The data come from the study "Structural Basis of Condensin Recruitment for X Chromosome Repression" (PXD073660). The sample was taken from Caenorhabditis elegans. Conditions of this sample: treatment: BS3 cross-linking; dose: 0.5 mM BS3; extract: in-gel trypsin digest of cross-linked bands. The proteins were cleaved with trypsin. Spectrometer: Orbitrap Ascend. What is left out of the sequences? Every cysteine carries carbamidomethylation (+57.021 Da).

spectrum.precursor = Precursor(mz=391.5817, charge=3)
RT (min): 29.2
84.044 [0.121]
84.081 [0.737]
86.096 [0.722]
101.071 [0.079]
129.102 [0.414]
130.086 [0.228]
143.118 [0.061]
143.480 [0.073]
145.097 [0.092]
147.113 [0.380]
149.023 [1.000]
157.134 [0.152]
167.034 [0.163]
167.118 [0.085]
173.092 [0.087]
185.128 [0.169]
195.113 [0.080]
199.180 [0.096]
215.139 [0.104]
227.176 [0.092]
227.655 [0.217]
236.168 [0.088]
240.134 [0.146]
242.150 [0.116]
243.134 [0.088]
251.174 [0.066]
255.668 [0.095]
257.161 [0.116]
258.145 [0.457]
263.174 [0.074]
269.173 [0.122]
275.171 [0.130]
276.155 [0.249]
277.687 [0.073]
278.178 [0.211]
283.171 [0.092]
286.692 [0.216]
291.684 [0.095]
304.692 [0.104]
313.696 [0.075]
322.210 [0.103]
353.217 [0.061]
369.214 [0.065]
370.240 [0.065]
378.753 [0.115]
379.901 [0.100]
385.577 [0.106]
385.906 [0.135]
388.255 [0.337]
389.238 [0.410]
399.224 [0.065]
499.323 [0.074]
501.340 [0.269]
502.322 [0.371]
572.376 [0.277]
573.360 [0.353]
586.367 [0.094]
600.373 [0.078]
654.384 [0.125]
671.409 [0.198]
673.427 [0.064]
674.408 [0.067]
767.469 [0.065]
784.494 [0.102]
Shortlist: {"KKELTALLQK via the M+1 peak": 0.85}
Mods: none; Calculated monoisotopic mass: 1170.7336 Da; Backbone bonds with an ion: 7 of 9; Protein match: Mitotic chromosome and X-chromosome-associated protein mix-1 (mix-1, Q09591); Protein positions: 806-815; Protein's organism: Caenorhabditis elegans; Precursor neutral mass: 1171.723 Da (M+1 peak); Order not fixed by the main ion series: E3-L4
Fragment ions: 84.044 -> imm(E-H2O); 84.081 -> imm(K-NH3); 86.096 -> imm(L/I); 101.071 -> imm(Q); 129.102 -> b2^2; 130.086 -> y1-NH3; 145.097 -> int. TA-CO; 147.113 -> y1; 157.134 -> int. AL-CO; 173.092 -> int. TA; 185.128 -> int. AL; 199.180 -> int. LL-CO; 215.139 -> int. LT; 227.176 -> int. LL; 242.150 -> int. LQ; 243.134 -> int. EL; 251.174 -> y4^2; 257.161 -> y2-H2O; 258.145 -> y2-NH3; 275.171 -> y2; 278.178 -> y5-NH3^2; 286.692 -> y5^2; 291.684 -> b5-H2O^2; 369.214 -> b3-NH3; 385.577 -> p-NH3^3; 388.255 -> y3; 499.323 -> b4; 501.340 -> y4; 572.376 -> y5; 600.373 -> b5; 654.384 -> b6-NH3; 671.409 -> b6; 673.427 -> y6; 767.469 -> b7-NH3; 784.494 -> b7